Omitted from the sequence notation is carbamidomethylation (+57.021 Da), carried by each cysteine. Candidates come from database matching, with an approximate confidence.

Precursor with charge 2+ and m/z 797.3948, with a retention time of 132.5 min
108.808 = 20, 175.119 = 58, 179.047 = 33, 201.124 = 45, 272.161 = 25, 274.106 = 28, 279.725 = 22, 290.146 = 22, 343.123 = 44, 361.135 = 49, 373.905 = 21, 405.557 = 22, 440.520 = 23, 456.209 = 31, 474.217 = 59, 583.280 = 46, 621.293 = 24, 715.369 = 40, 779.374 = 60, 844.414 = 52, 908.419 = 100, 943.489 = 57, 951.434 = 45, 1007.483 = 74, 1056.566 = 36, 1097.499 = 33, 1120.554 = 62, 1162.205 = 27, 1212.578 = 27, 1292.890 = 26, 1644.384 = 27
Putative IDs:
- ISDSALVESAM(+15.99)LADR (prob. 0.99)
Modified residues: oxidation on M11
Chemical formula: C65H112N18O26S
Precursor mass error: +2.2 ppm
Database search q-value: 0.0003
Observed mass: 1592.775 Da
Order not fixed by the main ion series: I1-S2, D3-A5, S9-A10, M11-A13
Interpreted peaks: 175.119 -> y1+, 201.124 -> b2+, 272.161 -> internal SAL, 274.106 -> internal DSA, 290.146 -> y2+, 361.135 -> internal SDSA, 456.209 -> b5-H2O+, 474.217 -> b5+, 621.293 -> y5+, 715.369 -> y7-CH4SO+, 779.374 -> y7+, 844.414 -> y8-CH4SO+, 908.419 -> y8+, 943.489 -> y9-CH4SO+, 1007.483 -> y9+, 1056.566 -> y10-CH4SO+, 1120.554 -> y10+

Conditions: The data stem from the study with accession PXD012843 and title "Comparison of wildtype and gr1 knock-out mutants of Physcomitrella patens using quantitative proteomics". Sampled organism(s): Physcomitrium patens. Conditions of this sample: material: protonema; treatment: high light; time: 1 h; mixed genotypes: wild type background (plastid roGFP2 sensor line) and gr1 knockout. Peptides were produced with trypsin as the protease. Fragmentation by HCD; spectra measured on Q Exactive.